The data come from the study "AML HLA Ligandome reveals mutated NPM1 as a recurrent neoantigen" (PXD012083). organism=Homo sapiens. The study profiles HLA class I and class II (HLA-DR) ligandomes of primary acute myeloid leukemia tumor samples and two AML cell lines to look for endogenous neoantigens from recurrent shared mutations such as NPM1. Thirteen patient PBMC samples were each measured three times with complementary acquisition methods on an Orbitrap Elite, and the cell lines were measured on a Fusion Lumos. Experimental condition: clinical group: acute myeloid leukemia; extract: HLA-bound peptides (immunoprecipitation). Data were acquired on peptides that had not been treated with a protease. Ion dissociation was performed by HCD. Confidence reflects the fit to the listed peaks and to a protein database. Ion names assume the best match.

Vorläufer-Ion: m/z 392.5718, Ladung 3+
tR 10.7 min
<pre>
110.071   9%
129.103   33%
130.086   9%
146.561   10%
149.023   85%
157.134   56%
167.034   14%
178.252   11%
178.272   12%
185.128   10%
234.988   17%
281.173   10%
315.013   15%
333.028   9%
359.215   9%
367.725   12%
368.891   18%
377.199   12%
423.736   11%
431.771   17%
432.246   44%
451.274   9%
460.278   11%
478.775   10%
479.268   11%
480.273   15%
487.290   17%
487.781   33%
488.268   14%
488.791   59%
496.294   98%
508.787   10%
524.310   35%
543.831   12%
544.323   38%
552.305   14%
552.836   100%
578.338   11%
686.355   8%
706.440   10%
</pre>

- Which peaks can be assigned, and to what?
  m/z 578.338: y(4)
m/z 706.440: y(5) +K
m/z 431.771: y(6)^2 +R
m/z 496.294: y(7)^2 +E
m/z 552.836: y(8)^2 +L
m/z 368.891: y(8)^3
m/z 185.128: b(2) +AL
m/z 451.274: b(7)^2
m/z 129.103: y(1)-18
m/z 130.086: y(1)-17
m/z 487.290: y(7)-18^2
m/z 487.781: y(7)-17^2
m/z 543.831: y(8)-18^2
m/z 544.323: y(8)-17^2
m/z 157.134: a(2)

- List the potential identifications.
  ALERKFRQK
Confidence in the match: very high, 99%